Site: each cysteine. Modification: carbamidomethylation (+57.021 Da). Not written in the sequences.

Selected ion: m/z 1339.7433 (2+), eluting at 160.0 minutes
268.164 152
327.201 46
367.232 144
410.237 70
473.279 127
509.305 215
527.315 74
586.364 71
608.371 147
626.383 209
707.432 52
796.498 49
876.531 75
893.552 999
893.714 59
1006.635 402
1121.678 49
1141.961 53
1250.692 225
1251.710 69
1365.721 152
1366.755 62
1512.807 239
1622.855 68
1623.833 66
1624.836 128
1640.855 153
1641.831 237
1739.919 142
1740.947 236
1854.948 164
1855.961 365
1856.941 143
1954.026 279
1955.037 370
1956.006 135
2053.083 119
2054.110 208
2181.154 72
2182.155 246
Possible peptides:
1. VVSVIGAVVDVQFDEDLPPILNALR, 0.99
Theoretical neutral mass: 2677.4691 Da
Bonds covered: 14 of 24
Taxon: Mytilus edulis
Precursor neutral mass: 2677.472 Da
Annotated peaks: {"268.164": "b3-H2O", "327.201": "int(GAVV)", "367.232": "b4-H2O", "473.279": "y4", "509.305": "int(PILNA)", "586.364": "y5", "608.371": "b7-H2O", "626.383": "b7", "796.498": "y7", "876.531": "y8-NH3", "893.552": "y8", "1006.635": "y9", "1250.692": "y11", "1365.721": "y12", "1512.807": "y13", "1622.855": "y14-H2O", "1623.833": "y14-NH3", "1624.836": "y14-NH3+i", "1640.855": "y14", "1739.919": "y15", "1854.948": "y16", "1954.026": "y17", "1955.037": "y17+i", "2053.083": "y18", "2181.154": "y20"}

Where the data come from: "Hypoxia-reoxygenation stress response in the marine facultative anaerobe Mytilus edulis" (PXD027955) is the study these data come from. The biological source of the sample is Mytilus edulis. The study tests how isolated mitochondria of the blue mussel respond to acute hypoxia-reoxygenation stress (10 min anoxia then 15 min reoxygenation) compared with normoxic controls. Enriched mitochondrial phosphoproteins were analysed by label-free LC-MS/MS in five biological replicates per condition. The sample: material: digestive gland mitochondria; extract: phosphoprotein enrichment; treatment: hypoxia-reoxygenation (10 min anoxia, 15 min reoxygenation). The digestion used trypsin. Mass spectrometer used: Q Exactive.